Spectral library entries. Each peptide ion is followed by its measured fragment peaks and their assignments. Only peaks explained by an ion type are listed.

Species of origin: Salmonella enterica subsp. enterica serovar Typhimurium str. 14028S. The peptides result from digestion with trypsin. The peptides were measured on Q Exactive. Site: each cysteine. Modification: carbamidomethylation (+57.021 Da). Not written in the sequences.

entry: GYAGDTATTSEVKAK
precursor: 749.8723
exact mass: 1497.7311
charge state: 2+
m/z        相対強度       帰属
--------------------------------
1498.737   100.00     prec
1207.617   55.13      y12
1278.657   49.58      y13
863.485    33.86      y8
934.523    32.03      y9
193.097    29.54      a2
221.092    27.98      b2
1035.570   27.05      y10
762.435    15.09      y7
1150.593   14.31      y11
1260.637   12.57      y13-H2O
136.076    12.23      Y immonium
661.388    10.94      y6
292.129    9.74       b3
346.245    9.08       y3
1189.610   8.81       y12-H2O
445.317    5.76       y4
129.103    5.74       y1-H2O
218.150    5.59       y2
147.113    4.50       y1
244.092    4.40       int AGD
1441.714   4.19       y14
1352.625   3.32       b14
464.177    3.21       b5
345.140    3.05       int AGDT
565.227    2.95       b6
574.357    2.86       y5
916.513    2.61       y9-H2O
575.803    2.44       y11^2
130.086    2.03       y1-NH3
349.152    1.98       b4
321.156    1.77       a4
636.264    1.77       b7
436.184    1.67       a5
274.104    1.62       int GDT
1017.555   1.55       y10-H2O
407.157    1.47       int YAGD
547.221    1.46       b6-H2O
173.092    1.45       int TA
509.284    1.43       y10-H2O^2
1190.594   1.42       y12-NH3
217.083    1.27       int DT
288.121    1.20       int DTA
200.140    1.16       y2-H2O
1135.496   1.14       b12-H2O
537.229    1.05       a6
737.308    1.03       b8
END
ID confidence: 0.99